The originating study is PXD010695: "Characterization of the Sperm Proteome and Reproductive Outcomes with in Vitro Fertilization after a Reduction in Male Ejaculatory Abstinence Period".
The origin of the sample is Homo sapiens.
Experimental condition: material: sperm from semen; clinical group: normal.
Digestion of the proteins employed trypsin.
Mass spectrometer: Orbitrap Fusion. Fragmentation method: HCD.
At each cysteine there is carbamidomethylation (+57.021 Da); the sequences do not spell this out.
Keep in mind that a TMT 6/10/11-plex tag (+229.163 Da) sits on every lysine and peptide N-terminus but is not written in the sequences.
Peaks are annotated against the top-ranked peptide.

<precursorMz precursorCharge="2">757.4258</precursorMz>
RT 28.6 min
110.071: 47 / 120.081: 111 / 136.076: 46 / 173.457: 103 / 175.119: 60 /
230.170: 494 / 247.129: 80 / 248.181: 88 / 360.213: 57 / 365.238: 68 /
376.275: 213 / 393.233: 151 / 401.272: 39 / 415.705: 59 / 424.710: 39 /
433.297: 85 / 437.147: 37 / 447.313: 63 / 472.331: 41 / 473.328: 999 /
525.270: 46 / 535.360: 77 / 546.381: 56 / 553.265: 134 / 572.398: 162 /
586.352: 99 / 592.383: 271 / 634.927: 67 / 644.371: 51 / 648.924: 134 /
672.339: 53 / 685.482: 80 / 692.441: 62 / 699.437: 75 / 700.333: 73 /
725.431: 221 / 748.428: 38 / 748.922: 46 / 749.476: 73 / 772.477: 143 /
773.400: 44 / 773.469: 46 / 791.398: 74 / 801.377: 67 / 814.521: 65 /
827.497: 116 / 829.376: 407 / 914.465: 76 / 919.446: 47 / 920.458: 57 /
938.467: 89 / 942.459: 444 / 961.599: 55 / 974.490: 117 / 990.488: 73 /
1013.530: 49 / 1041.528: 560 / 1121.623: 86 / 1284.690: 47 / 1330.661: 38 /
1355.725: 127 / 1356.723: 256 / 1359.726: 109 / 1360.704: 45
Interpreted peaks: 376.28 -> y1 | 473.33 -> y2 | 572.40 -> y3 | 685.48 -> y4 | 814.52 -> y5 | 961.60 -> y6 | 1121.62 -> y7 | 393.23 -> b1 | 553.27 -> b2 | 700.33 -> b3 | 829.38 -> b4 | 942.46 -> b5 | 1041.53 -> b6 | 365.24 -> a1 | 525.27 -> a2 | 672.34 -> a3 | 801.38 -> a4 | 914.47 -> a5 | 1013.53 -> a6 | 748.43 -> prec-18(2+) | 748.92 -> prec-17(2+) | 437.15 -> CFE internal | 120.08 -> Imm-F | 136.08 -> Imm-Y | 230.17 -> cleaved tag
Call: YCFEIVPK [0.99]
Modified residues: only the fixed ones; Calculated mass: 1512.8416 Da; Mass error: -3.0 ppm; Intensity explained: 57%; Cleavages seen: 7 of 7; Organism: Homo sapiens; Precursor neutral mass: 1512.837 Da; Order not fixed by the main ion series: none